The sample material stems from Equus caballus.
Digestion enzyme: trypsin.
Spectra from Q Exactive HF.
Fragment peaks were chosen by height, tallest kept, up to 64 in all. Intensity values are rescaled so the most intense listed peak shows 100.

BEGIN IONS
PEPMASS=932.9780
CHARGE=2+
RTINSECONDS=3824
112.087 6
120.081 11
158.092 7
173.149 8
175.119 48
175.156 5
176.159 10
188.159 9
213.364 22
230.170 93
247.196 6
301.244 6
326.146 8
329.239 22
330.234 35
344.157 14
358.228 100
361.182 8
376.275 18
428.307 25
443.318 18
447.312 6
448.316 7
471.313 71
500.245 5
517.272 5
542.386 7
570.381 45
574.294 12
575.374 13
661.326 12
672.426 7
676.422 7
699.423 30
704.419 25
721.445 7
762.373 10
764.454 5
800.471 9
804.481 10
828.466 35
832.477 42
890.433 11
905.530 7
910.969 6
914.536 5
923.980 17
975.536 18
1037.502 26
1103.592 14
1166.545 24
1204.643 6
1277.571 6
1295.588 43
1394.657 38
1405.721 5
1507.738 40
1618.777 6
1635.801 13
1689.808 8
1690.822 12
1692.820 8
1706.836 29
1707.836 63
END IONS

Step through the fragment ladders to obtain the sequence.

The precursor sits at m/z 932.9780 with charge 2+, so the neutral mass is 1863.941 Da.

For the y series, read from the C-terminus and start from water plus a proton (19.018):
y1 175.119: +156.101 = R
y 361.182: +186.063 = perhaps W, or A + D, or E + G (order unknown)
y 517.272: +156.090 = perhaps R, or G + V (order unknown)
y 574.294: +57.022 = G
y 661.326: +87.032 = S
y 762.373: +101.047 = T
y 890.433: +128.060 = Q
y 1037.502: +147.069 = F
y 1166.545: +129.043 = E
y 1295.588: +129.043 = E
y 1394.657: +99.069 = V
y 1507.738: +113.081 = L/I
Whole peptide (MH+) minus the last y ion: 357.21 = Q with the terminal +229.16

For the b series, read from the N-terminus and start from a proton (1.007):
b1 358.228: +357.221 = Q with the terminal +229.16
b2 471.313: +113.085 = L/I
b3 570.381: +99.068 = V
b4 699.423: +129.042 = E
b5 828.466: +129.043 = E
b6 975.536: +147.070 = F
b7 1103.592: +128.056 = Q
b8 1204.643: +101.051 = T
b 1405.721: +201.078 = perhaps N + S (order unknown)

The complement of y 517.272 lies 57.04 from b 1405.721: G
The complement of y 361.182 lies 99.05 from b 1405.721: V

Partial sequence: [TMT6plex]-QLVEEFQTSGGV[186.063 Da]R. Mass does not tell L from I, so L stands for either.

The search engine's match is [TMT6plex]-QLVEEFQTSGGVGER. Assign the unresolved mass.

Gap 186.063 -> GE (186.064)
The peptide's calculated mass is 1863.953 Da.

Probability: 0.99
Assignments:
112.087,immonium R-NH3
120.081,immonium F
158.092,y_1-NH3
175.119,y_1
230.170,cleaved tag
330.234,a_1
344.157,y_3-NH3
358.228,b_1
361.182,y_3
443.318,a_2
471.313,b_2
500.245,y_5-NH3
517.272,y_5
542.386,a_3
570.381,b_3
574.294,y_6
661.326,y_7
699.423,b_4
762.373,y_8
800.471,a_5
828.466,b_5
890.433,y_9
923.980,precursor-H2O++
975.536,b_6
1037.502,y_10
1103.592,b_7
1166.545,y_11
1204.643,b_8
1277.571,y_12-H2O
1295.588,y_12
1394.657,y_13
1405.721,b_11
1507.738,y_14